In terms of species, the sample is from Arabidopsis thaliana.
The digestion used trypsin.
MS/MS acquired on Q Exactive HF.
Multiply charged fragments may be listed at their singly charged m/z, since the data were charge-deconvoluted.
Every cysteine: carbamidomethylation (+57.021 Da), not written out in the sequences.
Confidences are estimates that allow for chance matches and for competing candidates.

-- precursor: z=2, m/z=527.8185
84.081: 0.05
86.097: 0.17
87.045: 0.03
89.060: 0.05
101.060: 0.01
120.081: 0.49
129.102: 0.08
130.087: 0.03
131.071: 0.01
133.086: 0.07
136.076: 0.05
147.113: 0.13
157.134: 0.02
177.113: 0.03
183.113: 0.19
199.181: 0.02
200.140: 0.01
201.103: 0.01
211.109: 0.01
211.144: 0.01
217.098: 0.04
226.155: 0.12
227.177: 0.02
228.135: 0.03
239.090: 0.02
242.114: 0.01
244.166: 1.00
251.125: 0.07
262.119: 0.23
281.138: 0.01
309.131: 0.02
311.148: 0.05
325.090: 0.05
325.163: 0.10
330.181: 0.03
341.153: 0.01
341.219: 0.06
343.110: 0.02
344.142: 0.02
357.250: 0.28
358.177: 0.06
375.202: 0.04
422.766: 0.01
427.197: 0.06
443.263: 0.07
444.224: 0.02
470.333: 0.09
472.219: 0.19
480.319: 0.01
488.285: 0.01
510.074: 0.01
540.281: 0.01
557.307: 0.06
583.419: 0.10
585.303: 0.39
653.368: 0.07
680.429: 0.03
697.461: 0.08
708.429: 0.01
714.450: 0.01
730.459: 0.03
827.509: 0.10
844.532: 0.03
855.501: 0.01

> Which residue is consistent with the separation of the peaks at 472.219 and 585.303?
The spacing comes out at 113.084. That corresponds to leucine or isoleucine (L/I), residue mass 113.084.

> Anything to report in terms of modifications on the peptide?
Yes, the peptide has cyclisation to pyroglutamate on the N-terminus.

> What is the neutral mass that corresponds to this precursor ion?
The value is 1053.622 Da, the product of (m/z − 1.00728) and 2.

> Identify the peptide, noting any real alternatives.
(pyro)-QVFNLIIPK
Posterior probability: 99%

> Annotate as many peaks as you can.
84.081: K-NH3 immonium, 86.097: L/I immonium, 120.081: F immonium, 129.102: y1-H2O, 130.087: y1-NH3, 147.113: y1, 183.113: a2, 199.181: internal LI-CO, 200.140: internal NL-CO, 211.109: b2, 211.144: internal IP, 226.155: y2-H2O, 227.177: internal LI, 228.135: internal NL, 244.166: y2, 262.119: internal FN, 330.181: a3, 341.153: b3-NH3, 341.219: internal NLI, 357.250: y3, 358.177: b3, 375.202: internal FNL, 422.766: y7(2+), 444.224: a4, 470.333: y4, 472.219: b4, 488.285: internal FNLI, 557.307: a5, 583.419: y5, 585.303: b5, 680.429: y6-NH3, 697.461: y6, 827.509: y7-NH3, 844.532: y7